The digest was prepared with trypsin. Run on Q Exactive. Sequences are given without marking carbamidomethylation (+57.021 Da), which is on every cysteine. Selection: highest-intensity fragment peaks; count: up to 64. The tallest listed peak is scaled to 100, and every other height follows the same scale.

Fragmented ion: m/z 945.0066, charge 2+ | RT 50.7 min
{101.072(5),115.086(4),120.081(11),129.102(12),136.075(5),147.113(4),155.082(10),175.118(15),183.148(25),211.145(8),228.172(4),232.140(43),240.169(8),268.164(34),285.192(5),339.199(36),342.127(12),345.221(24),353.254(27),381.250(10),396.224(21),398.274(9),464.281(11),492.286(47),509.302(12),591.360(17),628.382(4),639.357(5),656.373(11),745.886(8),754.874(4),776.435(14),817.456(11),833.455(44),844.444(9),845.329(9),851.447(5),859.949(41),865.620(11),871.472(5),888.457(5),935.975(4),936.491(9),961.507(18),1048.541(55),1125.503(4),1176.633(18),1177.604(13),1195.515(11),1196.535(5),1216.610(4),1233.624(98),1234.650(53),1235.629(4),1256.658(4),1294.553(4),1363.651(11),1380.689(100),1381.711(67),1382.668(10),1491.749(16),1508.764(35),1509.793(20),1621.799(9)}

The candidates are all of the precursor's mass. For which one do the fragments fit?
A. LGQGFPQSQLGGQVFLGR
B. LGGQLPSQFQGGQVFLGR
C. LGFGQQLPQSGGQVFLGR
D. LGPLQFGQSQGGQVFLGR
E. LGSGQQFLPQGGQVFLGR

Answer: D

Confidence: confident, 99%
Fragment annotation: imm(Q) 101.072 | imm(F) 120.081 | int GP 155.082 | y1 175.118 | int PL-CO 183.148 | int PL 211.145 | y2 232.140 | a3 240.169 | b3 268.164 | int PLQ 339.199 | y3 345.221 | a4 353.254 | b4 381.250 | int GPLQ 396.224 | y4 492.286 | b5 509.302 | y5 591.360 | b6-NH3 639.357 | b6 656.373 | y14-H2O 2+ 745.886 | y14 2+ 754.874 | y7 776.435 | y8 833.455 | y16-NH3 2+ 851.447 | y16 2+ 859.949 | y17 2+ 888.457 | prec-H2O 2+ 935.975 | prec-NH3 2+ 936.491 | y9 961.507 | y10 1048.541 | y11 1176.633 | y12-NH3 1216.610 | y12 1233.624 | y13-NH3 1363.651 | y13 1380.689 | y14-NH3 1491.749 | y14 1508.764